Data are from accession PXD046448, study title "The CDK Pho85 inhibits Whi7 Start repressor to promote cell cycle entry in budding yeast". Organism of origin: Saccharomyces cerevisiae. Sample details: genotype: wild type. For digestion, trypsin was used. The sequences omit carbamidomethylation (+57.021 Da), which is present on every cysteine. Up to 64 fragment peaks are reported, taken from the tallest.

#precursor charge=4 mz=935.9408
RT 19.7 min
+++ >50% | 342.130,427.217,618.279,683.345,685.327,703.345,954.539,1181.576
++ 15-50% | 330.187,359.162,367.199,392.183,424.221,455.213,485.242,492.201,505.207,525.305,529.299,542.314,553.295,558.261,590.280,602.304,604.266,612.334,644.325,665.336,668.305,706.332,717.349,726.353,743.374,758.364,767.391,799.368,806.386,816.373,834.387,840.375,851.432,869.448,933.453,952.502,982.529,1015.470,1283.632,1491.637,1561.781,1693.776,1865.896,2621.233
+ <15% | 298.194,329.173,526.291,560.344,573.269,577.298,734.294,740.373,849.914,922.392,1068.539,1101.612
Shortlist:
* QVTLTCMVTDFMPEDIYVEWTNN[+0.9840]GKTELNYK (confidence 0.75)
* QVTLTCMVTDFMPEDIYVEWTN[+0.9840]NGKTELNYK (confidence 0.10)
Positional isomers that this scan does not fully resolve.
Labelled peaks, taking the likeliest candidate: int PED at 342.130; int DIY at 392.183; y3 at 424.221; int PEDI at 455.213; int FMPE at 505.207; b5-H2O at 525.305; b5-NH3 at 526.291; int PEDIY at 618.279; b6-H2O at 685.327; b6 at 703.345; int PEDIYV at 717.349; y12-NH3^2 at 726.353; y6 at 767.391; y13^2 at 799.368; a7 at 806.386; b7-H2O at 816.373; b7 at 834.387; b8 at 933.453; y8 at 952.502; y10 at 1181.576